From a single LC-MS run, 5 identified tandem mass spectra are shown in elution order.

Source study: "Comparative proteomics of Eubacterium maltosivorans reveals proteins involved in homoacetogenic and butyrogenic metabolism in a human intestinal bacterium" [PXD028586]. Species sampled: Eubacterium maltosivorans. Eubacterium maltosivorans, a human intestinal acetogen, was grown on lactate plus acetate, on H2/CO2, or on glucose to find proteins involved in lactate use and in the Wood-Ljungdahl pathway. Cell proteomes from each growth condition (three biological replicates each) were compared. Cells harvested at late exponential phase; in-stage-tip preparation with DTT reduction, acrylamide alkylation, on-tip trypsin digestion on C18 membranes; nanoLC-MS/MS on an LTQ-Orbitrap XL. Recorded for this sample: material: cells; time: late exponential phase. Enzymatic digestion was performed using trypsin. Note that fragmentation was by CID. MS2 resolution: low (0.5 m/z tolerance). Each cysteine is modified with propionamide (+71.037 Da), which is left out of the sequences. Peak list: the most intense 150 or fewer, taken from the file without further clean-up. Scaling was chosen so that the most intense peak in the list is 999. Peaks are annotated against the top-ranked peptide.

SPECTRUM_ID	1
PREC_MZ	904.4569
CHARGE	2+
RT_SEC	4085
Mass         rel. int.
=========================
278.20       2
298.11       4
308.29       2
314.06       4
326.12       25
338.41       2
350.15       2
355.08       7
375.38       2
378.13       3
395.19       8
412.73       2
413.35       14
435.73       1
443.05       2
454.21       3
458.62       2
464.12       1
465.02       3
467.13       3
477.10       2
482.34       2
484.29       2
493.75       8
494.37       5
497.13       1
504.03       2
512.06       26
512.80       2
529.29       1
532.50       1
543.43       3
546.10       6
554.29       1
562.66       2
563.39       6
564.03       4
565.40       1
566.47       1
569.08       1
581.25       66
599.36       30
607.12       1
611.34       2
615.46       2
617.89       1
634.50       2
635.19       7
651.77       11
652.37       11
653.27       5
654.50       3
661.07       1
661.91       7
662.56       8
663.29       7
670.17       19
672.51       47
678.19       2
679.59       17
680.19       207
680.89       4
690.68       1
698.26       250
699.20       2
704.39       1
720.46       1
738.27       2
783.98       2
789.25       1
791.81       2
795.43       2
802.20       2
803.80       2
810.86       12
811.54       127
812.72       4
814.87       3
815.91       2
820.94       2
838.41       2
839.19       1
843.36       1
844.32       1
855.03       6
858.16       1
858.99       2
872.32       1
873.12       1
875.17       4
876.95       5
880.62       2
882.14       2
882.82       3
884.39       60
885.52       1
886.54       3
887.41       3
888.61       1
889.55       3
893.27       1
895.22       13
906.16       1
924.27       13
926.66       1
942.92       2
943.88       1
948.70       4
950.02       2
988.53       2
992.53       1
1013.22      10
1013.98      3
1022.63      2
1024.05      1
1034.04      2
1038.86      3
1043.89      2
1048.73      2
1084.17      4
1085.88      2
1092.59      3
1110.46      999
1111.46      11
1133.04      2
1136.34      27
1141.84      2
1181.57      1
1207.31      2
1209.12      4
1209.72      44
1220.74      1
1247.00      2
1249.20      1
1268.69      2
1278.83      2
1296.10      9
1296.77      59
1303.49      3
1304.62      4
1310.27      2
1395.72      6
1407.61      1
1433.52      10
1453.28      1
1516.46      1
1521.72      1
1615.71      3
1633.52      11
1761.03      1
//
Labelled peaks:
m/z 1110.46: y(10)
m/z 698.26: b(7)
m/z 680.19: b(7)-H2O
m/z 811.54: y(15)++
m/z 581.25: b(6)-H2O
m/z 884.39: y(8)
m/z 1296.77: y(12)
m/z 672.51: y(6)
m/z 1209.72: y(11)
m/z 599.36: b(6)
m/z 1136.34: b(11)
m/z 512.06: b(5)
m/z 1111.46: y(10) iso1
m/z 699.20: b(7) iso1
m/z 885.52: y(8) iso1
Sequences that fit:
#1 VSPEVSVPEPDPAETVR	high, 99%

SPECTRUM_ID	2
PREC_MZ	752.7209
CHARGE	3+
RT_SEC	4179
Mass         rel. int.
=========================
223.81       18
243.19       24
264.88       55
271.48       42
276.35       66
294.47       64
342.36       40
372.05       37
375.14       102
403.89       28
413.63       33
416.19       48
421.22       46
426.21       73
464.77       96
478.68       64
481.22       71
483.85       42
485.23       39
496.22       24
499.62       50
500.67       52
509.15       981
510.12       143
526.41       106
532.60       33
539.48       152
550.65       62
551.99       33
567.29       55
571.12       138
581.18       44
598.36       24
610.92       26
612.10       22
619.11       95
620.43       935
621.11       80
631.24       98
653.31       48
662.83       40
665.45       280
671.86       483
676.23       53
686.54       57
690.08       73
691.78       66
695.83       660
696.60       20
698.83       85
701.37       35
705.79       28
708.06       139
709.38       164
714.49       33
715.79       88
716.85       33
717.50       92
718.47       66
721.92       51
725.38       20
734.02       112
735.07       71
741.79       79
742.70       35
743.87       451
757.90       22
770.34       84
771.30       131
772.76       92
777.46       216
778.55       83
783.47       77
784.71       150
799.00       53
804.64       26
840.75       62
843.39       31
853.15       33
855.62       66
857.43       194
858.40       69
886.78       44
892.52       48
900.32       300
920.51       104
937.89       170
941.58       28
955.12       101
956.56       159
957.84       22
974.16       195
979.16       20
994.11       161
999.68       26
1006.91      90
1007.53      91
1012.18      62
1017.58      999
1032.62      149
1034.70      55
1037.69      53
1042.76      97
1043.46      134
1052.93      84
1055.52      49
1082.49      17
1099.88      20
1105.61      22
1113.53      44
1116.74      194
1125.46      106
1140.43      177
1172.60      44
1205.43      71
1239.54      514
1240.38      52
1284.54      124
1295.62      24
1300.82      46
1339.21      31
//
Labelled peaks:
m/z 1017.58: y(9)
m/z 509.15: y(9)++
m/z 620.43: b(13)++
m/z 1239.54: b(13)
m/z 1116.74: y(10)
m/z 709.38: b(7)-H2O
m/z 956.56: b(10)
m/z 1032.62: b(21)-H2O++
m/z 571.12: b(12)++
m/z 526.41: b(11)-H2O++
m/z 920.51: y(8)
m/z 375.14: y(3)
m/z 855.62: b(9)
m/z 1240.38: b(13) iso1
m/z 1300.82: y(12)
m/z 941.58: b(19)++
Sequences that fit:
#1 ALADLKDGATIAVPNDTTNEAR	fairly high, 90%

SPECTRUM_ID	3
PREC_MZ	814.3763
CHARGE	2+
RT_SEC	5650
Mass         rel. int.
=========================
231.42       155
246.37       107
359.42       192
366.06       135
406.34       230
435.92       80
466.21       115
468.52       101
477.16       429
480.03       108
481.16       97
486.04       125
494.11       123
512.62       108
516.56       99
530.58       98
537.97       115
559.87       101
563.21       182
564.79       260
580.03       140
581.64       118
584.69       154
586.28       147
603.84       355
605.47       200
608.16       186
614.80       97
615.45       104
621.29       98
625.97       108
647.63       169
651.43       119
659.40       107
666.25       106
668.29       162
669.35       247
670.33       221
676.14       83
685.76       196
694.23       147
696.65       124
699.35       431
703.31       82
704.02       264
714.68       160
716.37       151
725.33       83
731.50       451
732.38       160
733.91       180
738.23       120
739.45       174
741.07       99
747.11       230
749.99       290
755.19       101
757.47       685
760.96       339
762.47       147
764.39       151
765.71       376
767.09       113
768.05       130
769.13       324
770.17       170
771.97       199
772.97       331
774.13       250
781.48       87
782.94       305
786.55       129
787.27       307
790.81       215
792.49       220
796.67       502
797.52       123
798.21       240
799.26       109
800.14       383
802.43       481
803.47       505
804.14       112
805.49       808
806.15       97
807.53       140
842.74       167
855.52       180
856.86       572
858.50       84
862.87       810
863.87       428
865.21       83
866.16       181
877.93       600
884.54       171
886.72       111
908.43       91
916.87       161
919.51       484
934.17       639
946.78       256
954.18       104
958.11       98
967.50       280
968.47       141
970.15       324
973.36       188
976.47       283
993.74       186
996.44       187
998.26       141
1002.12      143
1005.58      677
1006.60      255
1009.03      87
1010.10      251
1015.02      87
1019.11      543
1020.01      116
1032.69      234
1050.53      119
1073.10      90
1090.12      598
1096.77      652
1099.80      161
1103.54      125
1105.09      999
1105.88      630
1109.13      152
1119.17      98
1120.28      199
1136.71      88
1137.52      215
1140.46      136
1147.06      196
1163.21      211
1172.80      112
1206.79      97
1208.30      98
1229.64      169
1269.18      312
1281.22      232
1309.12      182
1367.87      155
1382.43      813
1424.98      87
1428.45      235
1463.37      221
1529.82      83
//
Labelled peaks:
m/z 1382.43: b(12)
m/z 805.49: prec-H2O++
m/z 1005.58: y(9)
m/z 934.17: y(8)
m/z 803.47: y(7)
m/z 1006.60: y(9) iso1
m/z 1428.45: y(12)
m/z 694.23: b(6)
m/z 1140.46: b(10)
m/z 666.25: a(6)
m/z 676.14: b(6)-H2O
Sequences that fit:
#1 AQEYMAMDSLEIAR	high, 99%

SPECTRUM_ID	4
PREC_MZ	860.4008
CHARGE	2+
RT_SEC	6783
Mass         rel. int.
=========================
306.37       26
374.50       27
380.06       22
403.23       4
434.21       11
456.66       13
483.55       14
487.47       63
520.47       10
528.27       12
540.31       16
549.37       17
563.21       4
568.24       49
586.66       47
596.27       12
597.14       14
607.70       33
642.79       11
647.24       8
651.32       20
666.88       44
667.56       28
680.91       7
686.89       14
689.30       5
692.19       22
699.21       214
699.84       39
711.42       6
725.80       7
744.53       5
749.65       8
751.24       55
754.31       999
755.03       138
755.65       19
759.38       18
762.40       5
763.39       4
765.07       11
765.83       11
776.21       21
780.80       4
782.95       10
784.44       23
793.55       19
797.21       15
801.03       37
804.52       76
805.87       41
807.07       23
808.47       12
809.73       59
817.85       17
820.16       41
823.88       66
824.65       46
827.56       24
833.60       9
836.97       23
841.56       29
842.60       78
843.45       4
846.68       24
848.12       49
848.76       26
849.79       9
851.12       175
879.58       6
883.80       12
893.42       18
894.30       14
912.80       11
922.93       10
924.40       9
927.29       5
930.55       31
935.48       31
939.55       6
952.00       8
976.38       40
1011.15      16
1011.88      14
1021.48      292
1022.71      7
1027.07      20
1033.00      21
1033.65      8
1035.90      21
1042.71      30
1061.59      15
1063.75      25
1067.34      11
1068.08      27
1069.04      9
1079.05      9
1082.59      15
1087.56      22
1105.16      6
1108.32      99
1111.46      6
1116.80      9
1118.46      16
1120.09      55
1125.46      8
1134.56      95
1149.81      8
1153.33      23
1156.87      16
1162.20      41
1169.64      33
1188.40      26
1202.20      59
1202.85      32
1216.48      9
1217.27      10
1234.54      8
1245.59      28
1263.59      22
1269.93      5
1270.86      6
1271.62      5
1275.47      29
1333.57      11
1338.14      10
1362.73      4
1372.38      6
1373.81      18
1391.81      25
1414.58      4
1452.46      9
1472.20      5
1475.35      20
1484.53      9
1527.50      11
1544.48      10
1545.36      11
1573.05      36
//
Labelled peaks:
m/z 754.31: y(13)++
m/z 1021.48: y(9)
m/z 699.21: b(6)
m/z 851.12: prec-H2O++
m/z 1134.56: y(10)
m/z 1245.59: y(11)-H2O
m/z 306.37: y(2)
m/z 1263.59: y(11)
Sequences that fit:
#1 VIPFELPMGEGEDMR	fairly high, 95%

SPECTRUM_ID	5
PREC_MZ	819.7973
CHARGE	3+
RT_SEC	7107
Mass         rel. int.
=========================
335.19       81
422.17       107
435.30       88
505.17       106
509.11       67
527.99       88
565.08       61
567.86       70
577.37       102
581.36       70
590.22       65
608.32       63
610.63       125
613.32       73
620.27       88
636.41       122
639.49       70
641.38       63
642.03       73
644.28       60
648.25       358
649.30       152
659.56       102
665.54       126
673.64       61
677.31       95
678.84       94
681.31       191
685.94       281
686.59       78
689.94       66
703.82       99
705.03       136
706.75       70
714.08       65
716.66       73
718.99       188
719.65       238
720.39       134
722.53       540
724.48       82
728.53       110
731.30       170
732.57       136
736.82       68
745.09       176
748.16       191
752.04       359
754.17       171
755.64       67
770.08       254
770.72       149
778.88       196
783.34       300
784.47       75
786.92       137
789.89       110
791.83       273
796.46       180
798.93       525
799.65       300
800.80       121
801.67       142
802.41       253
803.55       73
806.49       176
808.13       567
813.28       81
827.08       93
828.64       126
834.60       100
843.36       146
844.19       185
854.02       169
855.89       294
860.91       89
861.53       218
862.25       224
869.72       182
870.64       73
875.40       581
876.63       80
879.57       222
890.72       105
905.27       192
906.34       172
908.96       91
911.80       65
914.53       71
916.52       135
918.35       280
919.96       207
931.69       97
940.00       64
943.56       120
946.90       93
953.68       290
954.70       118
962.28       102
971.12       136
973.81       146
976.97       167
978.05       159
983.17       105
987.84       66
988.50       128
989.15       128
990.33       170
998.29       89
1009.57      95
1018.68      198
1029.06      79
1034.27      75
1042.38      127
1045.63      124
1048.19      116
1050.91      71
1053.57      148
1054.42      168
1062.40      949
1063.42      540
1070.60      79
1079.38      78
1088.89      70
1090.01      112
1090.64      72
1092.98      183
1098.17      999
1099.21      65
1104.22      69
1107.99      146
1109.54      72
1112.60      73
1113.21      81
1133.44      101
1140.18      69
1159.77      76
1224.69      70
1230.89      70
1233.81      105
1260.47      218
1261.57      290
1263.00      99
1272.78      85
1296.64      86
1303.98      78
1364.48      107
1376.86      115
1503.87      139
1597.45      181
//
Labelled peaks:
m/z 1098.17: y(22)++
m/z 1062.40: b(21)++
m/z 875.40: y(9)
m/z 798.93: y(16)++
m/z 648.25: y(6)
m/z 919.96: y(18)++
m/z 1018.68: b(20)++
m/z 731.30: b(7)-NH3
m/z 649.30: y(6) iso1
m/z 843.36: b(8)-H2O
m/z 988.50: y(10)
m/z 1045.63: y(11)
m/z 422.17: y(4)
m/z 505.17: b(5)
m/z 962.28: b(19)++
m/z 1272.78: y(13)
m/z 335.19: y(3)
m/z 686.59: y(14)++
m/z 1159.77: y(12)
m/z 1034.27: y(20)++
m/z 1112.60: b(22)++
Sequences that fit:
#1 VYAGNNEIPKVLNGLGVAIISTSK	high, 99%